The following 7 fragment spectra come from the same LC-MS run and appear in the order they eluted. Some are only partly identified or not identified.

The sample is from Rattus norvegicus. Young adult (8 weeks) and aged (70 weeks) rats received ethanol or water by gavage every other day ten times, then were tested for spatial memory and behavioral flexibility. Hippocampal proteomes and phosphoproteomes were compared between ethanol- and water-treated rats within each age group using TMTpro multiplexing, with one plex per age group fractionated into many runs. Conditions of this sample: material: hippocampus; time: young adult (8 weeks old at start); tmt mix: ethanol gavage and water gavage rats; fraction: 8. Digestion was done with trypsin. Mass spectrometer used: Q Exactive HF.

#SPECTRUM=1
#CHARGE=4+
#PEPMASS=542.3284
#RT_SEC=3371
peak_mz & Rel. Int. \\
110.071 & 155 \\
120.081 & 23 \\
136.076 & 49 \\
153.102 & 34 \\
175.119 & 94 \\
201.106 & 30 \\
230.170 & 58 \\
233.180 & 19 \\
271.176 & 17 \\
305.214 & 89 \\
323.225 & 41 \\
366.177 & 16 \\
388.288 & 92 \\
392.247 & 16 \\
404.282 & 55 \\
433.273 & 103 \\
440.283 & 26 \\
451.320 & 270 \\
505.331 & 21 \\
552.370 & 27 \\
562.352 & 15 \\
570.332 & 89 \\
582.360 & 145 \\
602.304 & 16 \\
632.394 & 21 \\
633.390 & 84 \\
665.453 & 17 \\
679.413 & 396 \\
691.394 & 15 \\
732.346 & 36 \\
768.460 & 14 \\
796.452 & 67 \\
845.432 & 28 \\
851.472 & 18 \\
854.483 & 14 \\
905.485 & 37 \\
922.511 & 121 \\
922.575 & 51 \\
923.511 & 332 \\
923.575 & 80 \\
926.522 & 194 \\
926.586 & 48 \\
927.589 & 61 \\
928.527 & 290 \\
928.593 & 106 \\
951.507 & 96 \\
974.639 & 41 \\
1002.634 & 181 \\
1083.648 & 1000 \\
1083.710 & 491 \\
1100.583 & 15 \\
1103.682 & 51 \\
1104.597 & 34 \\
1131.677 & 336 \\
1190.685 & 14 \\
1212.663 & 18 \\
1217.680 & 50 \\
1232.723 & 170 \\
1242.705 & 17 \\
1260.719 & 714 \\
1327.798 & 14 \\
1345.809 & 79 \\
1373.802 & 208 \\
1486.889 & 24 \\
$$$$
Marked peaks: [(451.320, "y(1) +K(tmtpro)"), (582.360, "y(2) +M"), (679.413, "y(3) +P"), (433.273, "b(1) +(tmtpro)-Q"), (570.332, "b(2) +H"), (1002.634, "b(3) +K(tmtpro)"), (1131.677, "b(4) +E"), (1260.719, "b(5) +E"), (1373.802, "b(6) +L"), (1486.889, "b(7) +L"), (1242.705, "b(5)-H2O"), (974.639, "a(3)"), (1103.682, "a(4)"), (1232.723, "a(5)"), (1345.809, "a(6)"), (691.394, "internal K(tmtpro)EE"), (110.071, "imm. H"), (305.214, "cleaved tag")]
Peptide: (tmtpro)-QHK(tmtpro)EELLPMK(tmtpro) selected as M+1 - 99%
Calculated monoisotopic mass: 2164.2860 Da | Matched intensity: 44% | Neutral mass: 2165.284 Da (M+1 peak)

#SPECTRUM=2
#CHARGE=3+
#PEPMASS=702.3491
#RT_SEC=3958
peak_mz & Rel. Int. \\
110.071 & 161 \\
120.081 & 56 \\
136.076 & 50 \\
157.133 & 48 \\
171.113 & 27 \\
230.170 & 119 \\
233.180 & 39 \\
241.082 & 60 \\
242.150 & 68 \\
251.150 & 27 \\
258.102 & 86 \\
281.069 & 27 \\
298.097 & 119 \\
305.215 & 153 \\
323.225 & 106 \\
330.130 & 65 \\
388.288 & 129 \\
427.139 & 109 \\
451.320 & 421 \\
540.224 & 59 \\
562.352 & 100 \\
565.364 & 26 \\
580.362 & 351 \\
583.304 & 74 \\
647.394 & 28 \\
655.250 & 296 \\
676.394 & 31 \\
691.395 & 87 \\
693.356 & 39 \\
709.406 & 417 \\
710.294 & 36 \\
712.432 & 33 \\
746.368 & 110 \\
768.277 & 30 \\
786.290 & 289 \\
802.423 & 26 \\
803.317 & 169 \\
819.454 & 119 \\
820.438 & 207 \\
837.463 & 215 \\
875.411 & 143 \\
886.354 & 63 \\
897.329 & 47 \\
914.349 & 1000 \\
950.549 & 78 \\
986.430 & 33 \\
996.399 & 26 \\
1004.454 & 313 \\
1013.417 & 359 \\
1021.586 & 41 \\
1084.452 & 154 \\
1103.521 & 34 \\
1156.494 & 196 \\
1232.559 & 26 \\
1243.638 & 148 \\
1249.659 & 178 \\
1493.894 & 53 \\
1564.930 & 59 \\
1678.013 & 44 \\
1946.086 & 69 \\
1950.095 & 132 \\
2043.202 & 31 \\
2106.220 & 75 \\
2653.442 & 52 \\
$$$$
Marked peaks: [(451.320, "y(1) +K(tmtpro)"), (580.362, "y(2) +E"), (709.406, "y(3) +E"), (837.463, "y(4) +Q"), (950.549, "y(5) +L"), (1021.586, "y(6) +A"), (298.097, "b(2) +C(cam)H"), (427.139, "b(3) +E"), (540.224, "b(4) +L"), (655.250, "b(5) +D"), (786.290, "b(6) +M"), (914.349, "b(7) +Q"), (1013.417, "b(8) +V"), (1084.452, "b(9) +A"), (562.352, "y(2)-H2O"), (691.395, "y(3)-H2O"), (819.454, "y(4)-H2O"), (820.438, "y(4)-NH3"), (768.277, "b(6)-H2O"), (897.329, "b(7)-NH3"), (996.399, "b(8)-NH3"), (886.354, "a(7)"), (171.113, "internal VA"), (242.150, "internal LQ"), (110.071, "imm. H"), (305.215, "cleaved tag")]
Peptide: C(cam)HELDMQVAALQEEK(tmtpro) - 99%
Calculated monoisotopic mass: 2104.0254 Da | Precursor error: +0.0 ppm | Matched intensity: 63% | Species: Rattus norvegicus | Neutral mass: 2104.025 Da

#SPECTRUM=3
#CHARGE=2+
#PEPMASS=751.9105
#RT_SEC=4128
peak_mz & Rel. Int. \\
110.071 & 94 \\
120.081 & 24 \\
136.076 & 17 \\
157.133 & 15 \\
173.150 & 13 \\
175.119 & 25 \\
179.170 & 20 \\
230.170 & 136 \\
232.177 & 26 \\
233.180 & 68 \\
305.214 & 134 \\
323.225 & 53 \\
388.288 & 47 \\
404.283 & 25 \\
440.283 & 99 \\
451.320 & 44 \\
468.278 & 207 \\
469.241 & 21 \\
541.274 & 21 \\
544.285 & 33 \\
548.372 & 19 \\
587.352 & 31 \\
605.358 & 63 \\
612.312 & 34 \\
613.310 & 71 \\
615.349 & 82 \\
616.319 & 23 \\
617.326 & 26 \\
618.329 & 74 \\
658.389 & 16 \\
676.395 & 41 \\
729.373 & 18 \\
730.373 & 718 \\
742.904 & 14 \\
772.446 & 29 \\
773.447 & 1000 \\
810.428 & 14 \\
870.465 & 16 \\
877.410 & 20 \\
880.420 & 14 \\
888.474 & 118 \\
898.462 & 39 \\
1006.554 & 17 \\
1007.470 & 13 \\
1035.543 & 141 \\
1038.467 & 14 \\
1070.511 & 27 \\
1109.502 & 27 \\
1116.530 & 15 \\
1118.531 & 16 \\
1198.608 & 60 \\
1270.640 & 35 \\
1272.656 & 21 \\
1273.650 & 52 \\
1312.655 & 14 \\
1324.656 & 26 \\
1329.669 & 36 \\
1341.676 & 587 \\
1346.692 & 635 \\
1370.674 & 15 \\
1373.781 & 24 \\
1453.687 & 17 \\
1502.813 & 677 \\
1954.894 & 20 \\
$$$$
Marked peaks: [(451.320, "y(1) +K(tmtpro)"), (605.358, "y(3) +N(-nh3)G"), (676.395, "y(4) +A"), (773.447, "y(5) +P"), (888.474, "y(6) +D"), (1035.543, "y(7) +F"), (468.278, "b(1) +(tmtpro)-Y"), (615.349, "b(2) +F"), (730.373, "b(3) +D"), (898.462, "b(5) +PA"), (658.389, "y(4)-H2O"), (870.465, "y(6)-H2O"), (440.283, "a(1)"), (587.352, "a(2)"), (742.904, "parent-H2O++"), (1502.813, "parent"), (120.081, "imm. F"), (136.076, "imm. Y"), (305.214, "cleaved tag")]
Peptide: (tmtpro)-YFDPAN(-nh3)GK(tmtpro) - 75%
Neutral mass: 1501.806 Da

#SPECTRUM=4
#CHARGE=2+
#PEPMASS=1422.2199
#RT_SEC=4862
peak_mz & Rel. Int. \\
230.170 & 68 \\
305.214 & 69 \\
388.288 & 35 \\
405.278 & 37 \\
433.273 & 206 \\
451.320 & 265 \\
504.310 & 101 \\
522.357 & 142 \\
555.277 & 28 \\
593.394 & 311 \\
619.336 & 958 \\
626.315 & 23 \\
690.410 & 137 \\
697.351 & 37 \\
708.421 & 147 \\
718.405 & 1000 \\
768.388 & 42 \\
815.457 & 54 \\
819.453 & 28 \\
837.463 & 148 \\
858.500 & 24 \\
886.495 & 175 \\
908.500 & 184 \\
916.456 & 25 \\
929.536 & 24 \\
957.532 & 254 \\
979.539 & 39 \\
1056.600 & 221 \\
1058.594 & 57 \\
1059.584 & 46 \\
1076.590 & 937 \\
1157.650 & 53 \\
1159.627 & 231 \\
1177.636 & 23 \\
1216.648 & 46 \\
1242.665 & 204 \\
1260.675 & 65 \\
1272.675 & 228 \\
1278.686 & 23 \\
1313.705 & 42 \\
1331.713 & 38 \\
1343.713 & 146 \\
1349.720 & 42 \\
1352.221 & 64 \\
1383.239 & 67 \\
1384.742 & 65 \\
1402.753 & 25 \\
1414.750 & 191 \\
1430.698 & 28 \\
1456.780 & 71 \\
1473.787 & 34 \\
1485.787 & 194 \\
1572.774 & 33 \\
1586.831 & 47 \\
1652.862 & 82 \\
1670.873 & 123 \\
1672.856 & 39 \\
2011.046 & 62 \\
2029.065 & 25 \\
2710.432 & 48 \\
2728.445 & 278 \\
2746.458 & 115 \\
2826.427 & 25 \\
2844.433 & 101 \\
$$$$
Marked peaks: [(451.320, "y(1) +K(tmtpro)"), (522.357, "y(2) +A"), (593.394, "y(3) +A"), (708.421, "y(4) +D"), (837.463, "y(5) +E"), (908.500, "y(6) +A"), (979.539, "y(7) +A"), (1076.590, "y(8) +P"), (433.273, "b(1) +(tmtpro)-Q"), (504.310, "b(2) +A"), (619.336, "b(3) +D"), (718.405, "b(4) +V"), (815.457, "b(5) +P"), (886.495, "b(6) +A"), (957.532, "b(7) +A"), (1056.600, "b(8) +V"), (1157.650, "b(9) +T"), (1272.675, "b(10) +D"), (1343.713, "b(11) +A"), (1414.750, "b(12) +A"), (1485.787, "b(13) +A"), (1586.831, "b(14) +T"), (690.410, "y(4)-H2O"), (819.453, "y(5)-H2O"), (1159.627, "y(9)-H3PO4"), (1260.675, "y(10)-H3PO4"), (1331.713, "y(11)-H3PO4"), (1402.753, "y(12)-H3PO4"), (1473.787, "y(13)-H3PO4"), (405.278, "a(1)"), (858.500, "a(6)"), (929.536, "a(7)"), (555.277, "internal PAAVTD"), (305.214, "cleaved tag")]
Peptide: (tmtpro)-QADVPAAVTDAAATT(ph)PAAEDAAK(tmtpro) - 98%
Calculated monoisotopic mass: 2842.4247 Da | Precursor error: +0.2 ppm | Matched intensity: 78% | Species: Rattus norvegicus | Neutral mass: 2842.425 Da

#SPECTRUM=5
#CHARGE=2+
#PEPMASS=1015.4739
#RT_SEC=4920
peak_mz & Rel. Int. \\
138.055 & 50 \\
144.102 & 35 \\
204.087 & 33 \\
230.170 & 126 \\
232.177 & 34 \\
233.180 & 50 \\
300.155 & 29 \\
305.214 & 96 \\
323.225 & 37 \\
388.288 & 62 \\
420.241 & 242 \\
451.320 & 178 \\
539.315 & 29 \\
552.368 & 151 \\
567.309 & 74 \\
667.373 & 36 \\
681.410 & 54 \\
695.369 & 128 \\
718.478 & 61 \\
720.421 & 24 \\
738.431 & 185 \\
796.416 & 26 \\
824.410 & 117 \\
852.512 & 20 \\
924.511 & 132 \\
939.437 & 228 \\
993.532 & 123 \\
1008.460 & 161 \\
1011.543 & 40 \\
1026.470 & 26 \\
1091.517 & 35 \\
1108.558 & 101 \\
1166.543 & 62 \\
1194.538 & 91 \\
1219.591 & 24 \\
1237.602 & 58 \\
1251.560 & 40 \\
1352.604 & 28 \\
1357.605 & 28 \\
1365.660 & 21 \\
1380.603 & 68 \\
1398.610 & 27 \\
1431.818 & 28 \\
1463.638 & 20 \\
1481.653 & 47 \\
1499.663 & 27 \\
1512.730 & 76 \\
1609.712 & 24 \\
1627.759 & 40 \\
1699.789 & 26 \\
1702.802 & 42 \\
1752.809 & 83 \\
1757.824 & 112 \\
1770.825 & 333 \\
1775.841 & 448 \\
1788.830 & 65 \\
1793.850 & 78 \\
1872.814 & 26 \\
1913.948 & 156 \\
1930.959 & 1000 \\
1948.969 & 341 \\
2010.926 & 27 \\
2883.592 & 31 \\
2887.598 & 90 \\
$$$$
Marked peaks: [(451.320, "y(1) +K(tmtpro)"), (552.368, "y(2) +T"), (681.410, "y(3) +E"), (738.431, "y(4) +G"), (924.511, "y(5) +W"), (1091.517, "y(6) +S(ph)"), (1463.638, "y(9) +QED"), (420.241, "b(1) +(tmtpro)-D"), (567.309, "b(2) +F"), (695.369, "b(3) +Q"), (824.410, "b(4) +E"), (939.437, "b(5) +D"), (720.421, "y(4)-H2O"), (993.532, "y(6)-H3PO4"), (1108.558, "y(7)-H3PO4"), (1237.602, "y(8)-H3PO4"), (1365.660, "y(9)-H3PO4"), (1512.730, "y(10)-H3PO4"), (1008.460, "b(6)-H3PO4"), (1194.538, "b(7)-H3PO4"), (1251.560, "b(8)-H3PO4"), (1380.603, "b(9)-H3PO4"), (1481.653, "b(10)-H3PO4"), (539.315, "a(2)"), (667.373, "a(3)"), (796.416, "a(4)"), (305.214, "cleaved tag")]
Peptide: (tmtpro)-DFQEDS(ph)WGETK(tmtpro) - 99%
Calculated monoisotopic mass: 2028.9327 Da | Precursor error: +0.3 ppm | Matched intensity: 40% | Neutral mass: 2028.933 Da

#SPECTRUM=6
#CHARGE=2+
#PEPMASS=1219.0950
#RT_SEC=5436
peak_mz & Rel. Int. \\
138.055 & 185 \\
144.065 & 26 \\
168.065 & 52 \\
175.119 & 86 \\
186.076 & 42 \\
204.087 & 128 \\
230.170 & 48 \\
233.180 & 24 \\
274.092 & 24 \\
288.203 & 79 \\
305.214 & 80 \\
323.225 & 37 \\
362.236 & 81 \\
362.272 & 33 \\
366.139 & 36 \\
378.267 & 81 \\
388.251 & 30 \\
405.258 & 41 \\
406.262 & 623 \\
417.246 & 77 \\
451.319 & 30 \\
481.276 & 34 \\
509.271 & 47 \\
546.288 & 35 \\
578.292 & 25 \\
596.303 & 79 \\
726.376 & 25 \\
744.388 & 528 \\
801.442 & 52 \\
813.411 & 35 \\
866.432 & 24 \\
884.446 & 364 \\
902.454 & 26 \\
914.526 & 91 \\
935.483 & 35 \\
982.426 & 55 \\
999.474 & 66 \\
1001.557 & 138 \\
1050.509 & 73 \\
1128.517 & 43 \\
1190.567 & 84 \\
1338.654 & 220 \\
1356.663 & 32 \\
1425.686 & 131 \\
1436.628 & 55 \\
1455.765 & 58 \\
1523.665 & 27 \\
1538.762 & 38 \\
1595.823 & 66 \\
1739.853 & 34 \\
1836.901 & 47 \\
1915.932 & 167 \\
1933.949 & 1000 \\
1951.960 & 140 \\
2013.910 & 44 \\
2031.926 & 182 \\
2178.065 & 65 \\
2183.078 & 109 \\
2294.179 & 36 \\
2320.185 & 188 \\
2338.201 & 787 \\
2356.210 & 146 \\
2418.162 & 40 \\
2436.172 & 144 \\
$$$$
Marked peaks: [(175.119, "y(1) +R"), (288.203, "y(2) +L"), (417.246, "y(3) +E"), (546.288, "y(4) +E"), (744.388, "y(6) +PT"), (982.426, "y(8) +AS(ph)"), (1436.628, "y(12)"), (1523.665, "y(13) +S"), (2031.926, "y(18)"), (406.262, "b(1) +(tmtpro)-T"), (801.442, "b(5)"), (914.526, "b(6) +L"), (1001.557, "b(7) +S"), (1455.765, "b(11)"), (726.376, "y(6)-H2O"), (813.411, "y(7)-H3PO4"), (884.446, "y(8)-H3PO4"), (999.474, "y(9)-H3PO4"), (1128.517, "y(10)-H3PO4"), (1338.654, "y(12)-H3PO4"), (1425.686, "y(13)-H3PO4"), (1538.762, "y(14)-H3PO4"), (1739.853, "y(16)-H3PO4"), (1836.901, "y(17)-H3PO4"), (1933.949, "y(18)-H3PO4"), (2013.910, "y(18)-H2O"), (1595.823, "b(13)-H3PO4"), (378.267, "a(1)"), (509.271, "internal PPSNL"), (596.303, "internal PPSNLS"), (305.214, "cleaved tag")]
Peptide: (tmtpro)-TPPSNLSPIEDAS(ph)PTEELR - 99%
Calculated monoisotopic mass: 2436.1746 Da | Precursor error: +0.3 ppm | Matched intensity: 60% | Neutral mass: 2436.175 Da

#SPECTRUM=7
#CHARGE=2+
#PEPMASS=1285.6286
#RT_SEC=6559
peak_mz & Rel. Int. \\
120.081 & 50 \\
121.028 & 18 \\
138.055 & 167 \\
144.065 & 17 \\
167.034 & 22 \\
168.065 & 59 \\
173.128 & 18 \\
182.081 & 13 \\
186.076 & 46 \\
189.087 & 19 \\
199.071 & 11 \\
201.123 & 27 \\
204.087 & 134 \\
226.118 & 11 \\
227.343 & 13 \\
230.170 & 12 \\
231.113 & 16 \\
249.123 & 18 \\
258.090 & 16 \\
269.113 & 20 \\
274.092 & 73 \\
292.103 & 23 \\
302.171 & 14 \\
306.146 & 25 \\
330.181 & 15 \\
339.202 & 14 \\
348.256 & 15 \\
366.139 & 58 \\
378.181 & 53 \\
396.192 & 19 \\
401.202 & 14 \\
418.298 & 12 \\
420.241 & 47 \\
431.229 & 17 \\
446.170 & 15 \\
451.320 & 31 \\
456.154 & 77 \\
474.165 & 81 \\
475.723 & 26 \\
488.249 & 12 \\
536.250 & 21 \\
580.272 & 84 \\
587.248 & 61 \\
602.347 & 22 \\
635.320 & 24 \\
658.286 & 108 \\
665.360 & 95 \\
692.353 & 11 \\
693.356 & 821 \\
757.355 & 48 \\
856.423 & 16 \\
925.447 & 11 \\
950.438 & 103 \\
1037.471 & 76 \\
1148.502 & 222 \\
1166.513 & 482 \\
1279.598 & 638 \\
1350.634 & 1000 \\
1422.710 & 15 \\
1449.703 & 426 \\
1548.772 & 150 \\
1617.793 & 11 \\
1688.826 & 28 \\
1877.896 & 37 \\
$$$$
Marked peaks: [(182.081, "y(1) +Y"), (269.113, "y(2) +S"), (1877.896, "y(17)"), (420.241, "b(1) +(tmtpro)-D"), (580.272, "b(2) +C(cam)"), (693.356, "b(3) +I"), (950.438, "b(5) +PC(cam)"), (1037.471, "b(6) +S"), (1166.513, "b(7) +E"), (1279.598, "b(8) +L"), (1350.634, "b(9) +A"), (1449.703, "b(10) +V"), (1548.772, "b(11) +V"), (1148.502, "b(7)-H2O"), (1617.793, "b(12)-H2O"), (1688.826, "b(13)-H2O"), (665.360, "a(3)"), (173.128, "internal TV-CO"), (189.087, "internal TS"), (201.123, "internal TV"), (231.113, "internal FT-H2O"), (249.123, "internal FT"), (258.090, "internal PC(cam)"), (302.171, "internal TVT"), (306.146, "internal SAF"), (378.181, "internal FFT-H2O"), (396.192, "internal FFT"), (401.202, "internal SELA"), (474.165, "internal PC(cam)SE"), (587.248, "internal PC(cam)SEL"), (658.286, "internal PC(cam)SELA"), (120.081, "imm. F")]
Peptide: (tmtpro)-DC(cam)IPC(cam)SELAVVSAFFTVTSY - 99%
Calculated monoisotopic mass: 2569.2405 Da | Precursor error: +0.8 ppm | Matched intensity: 82% | Species: Rattus norvegicus | Neutral mass: 2569.243 Da